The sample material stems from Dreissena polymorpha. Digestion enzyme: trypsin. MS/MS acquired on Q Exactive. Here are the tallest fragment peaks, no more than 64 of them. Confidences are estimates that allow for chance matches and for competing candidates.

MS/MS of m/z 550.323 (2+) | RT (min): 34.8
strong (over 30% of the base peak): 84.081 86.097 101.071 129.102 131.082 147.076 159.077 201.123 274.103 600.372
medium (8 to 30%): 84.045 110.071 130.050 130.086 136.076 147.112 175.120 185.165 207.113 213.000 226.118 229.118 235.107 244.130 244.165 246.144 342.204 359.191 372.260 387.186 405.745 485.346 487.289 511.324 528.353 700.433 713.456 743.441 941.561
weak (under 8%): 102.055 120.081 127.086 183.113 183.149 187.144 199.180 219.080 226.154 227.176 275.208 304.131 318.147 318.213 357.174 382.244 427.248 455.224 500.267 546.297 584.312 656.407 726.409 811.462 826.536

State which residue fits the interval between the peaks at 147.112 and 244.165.
The observed gap, 97.053, agrees with the residue mass of proline (P), 97.053.

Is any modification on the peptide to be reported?
No, none to report.

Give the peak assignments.
y1 = 147.112 | y2 = 244.165 | y3 = 372.260 | y4 = 487.289 | y5 = 600.372 | y6 = 713.456 | y7 = 826.536 | y8 = 941.561 | b2 = 159.077 | b3 = 274.103 | b4 = 387.186 | b5 = 500.267 | y1-H2O = 129.102 | y1-NH3 = 130.086 | y2-H2O = 226.154 | a2 = 131.082 | a4 = 359.191 | DLL internal = 342.204 | immonium K-NH3 = 84.081 | immonium L/I = 86.097

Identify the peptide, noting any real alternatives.
1) SADLLIDKPK | 0.99

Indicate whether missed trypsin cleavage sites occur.
Zero.

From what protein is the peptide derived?
MICAL-like protein 2 (DPMN_036752, A0A9D4MA04), residues 778 to 787; number of other genes with the same peptide: 1.

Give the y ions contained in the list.
y1, y2, y3, y4, y5, y6, y7 and y8.